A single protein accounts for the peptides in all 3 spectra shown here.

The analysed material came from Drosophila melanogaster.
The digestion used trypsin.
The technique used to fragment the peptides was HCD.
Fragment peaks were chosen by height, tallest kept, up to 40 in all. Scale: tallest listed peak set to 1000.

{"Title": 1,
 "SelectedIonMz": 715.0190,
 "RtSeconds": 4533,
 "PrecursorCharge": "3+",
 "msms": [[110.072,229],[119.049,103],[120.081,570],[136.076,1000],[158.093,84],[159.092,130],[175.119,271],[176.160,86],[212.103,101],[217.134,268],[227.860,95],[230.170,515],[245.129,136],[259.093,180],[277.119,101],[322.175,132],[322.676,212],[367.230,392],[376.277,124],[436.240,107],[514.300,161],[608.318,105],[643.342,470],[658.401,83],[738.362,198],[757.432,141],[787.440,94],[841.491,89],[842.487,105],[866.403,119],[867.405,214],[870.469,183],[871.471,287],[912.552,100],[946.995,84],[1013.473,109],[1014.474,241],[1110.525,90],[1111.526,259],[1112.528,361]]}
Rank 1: (tmt)-HFEINYPFEEFQTGR
How sure: 99%
Peak labels: Y immonium (136.076), F immonium (120.081), tag ion (230.170), b3 (643.342), b1 (367.230), y1 (175.119), PF-28 internal (217.134), H immonium (110.072), b5 (870.469), EE internal (259.093), b2 (514.300), PF internal (245.129), b3^2+ (322.175), y7 (866.403), y8 (1013.473), y5 (608.318), FE internal (277.119), y9 (1110.525), y1-17 (158.093)

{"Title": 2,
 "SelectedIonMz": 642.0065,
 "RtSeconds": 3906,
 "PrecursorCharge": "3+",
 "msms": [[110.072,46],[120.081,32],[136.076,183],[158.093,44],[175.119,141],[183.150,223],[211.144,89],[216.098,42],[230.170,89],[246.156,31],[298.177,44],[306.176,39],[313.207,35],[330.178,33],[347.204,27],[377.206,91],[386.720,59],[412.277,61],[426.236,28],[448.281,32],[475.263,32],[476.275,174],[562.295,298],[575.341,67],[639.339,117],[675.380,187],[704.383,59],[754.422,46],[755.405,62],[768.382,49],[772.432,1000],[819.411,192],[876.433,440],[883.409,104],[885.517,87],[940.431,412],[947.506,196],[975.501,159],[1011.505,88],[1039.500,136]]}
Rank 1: (tmt)-M(ox)VYEDGVIPLSQTAR
How sure: 99%
Peak labels: y7 (772.432), b6-64 (876.433), b6 (940.431), y5 (562.295), IP-28 internal (183.150), b5-64 (819.411), y6 (675.380), Y immonium (136.076), b2 (476.275), b7-64 (975.501), y1 (175.119), b7 (1039.500), b3 (639.339), b5 (883.409), b1 (377.206), tag ion (230.170), IP internal (211.144), a7 (1011.505), y8 (885.517), b3-64 (575.341), y7-17 (755.405), b2-64 (412.277), b4-64 (704.383), y7^2+ (386.720), b4 (768.382), y7-18 (754.422), y1-17 (158.093), PLS internal (298.177), SQ internal (216.098), y3-17 (330.178), y4 (475.263), a2 (448.281), y2 (246.156), PLSQ internal (426.236), y3 (347.204)

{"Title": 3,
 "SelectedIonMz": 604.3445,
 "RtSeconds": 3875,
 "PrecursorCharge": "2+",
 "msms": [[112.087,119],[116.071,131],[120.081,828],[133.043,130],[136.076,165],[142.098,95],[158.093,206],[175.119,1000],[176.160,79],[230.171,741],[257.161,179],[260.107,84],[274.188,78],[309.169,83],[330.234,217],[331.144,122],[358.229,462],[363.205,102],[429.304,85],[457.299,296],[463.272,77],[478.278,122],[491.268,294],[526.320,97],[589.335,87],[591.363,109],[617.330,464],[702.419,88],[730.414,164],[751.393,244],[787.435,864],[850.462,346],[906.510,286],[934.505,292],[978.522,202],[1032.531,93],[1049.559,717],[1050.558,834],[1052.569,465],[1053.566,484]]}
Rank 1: (tmt)-QVC(cam)LGFVR
How sure: 99%
Peak labels: y1 (175.119), b5 (787.435), F immonium (120.081), tag ion (230.171), b3 (617.330), b1 (358.229), y7 (850.462), b2 (457.299), b6 (934.505), a6 (906.510), y6 (751.393), a1 (330.234), y1-17 (158.093), y2-17 (257.161), b4 (730.414), C(cam) immonium (133.043), y4 (478.278), C(cam)LG internal (331.144), R-17 immonium (112.087), y5 (591.363), a4 (702.419), a3 (589.335), a2 (429.304), VC(cam) internal (260.107), y2 (274.188)

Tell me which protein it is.
RE39339p (Pdpr, Q8MQN6).

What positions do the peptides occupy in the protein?
MVYEDGVIPLSQTAR (336-350), HFEINYPFEEFQTGR (468-482), QVCLGFVR (846-853).

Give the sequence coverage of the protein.
Residue count: 38 covered of 939 total (4%).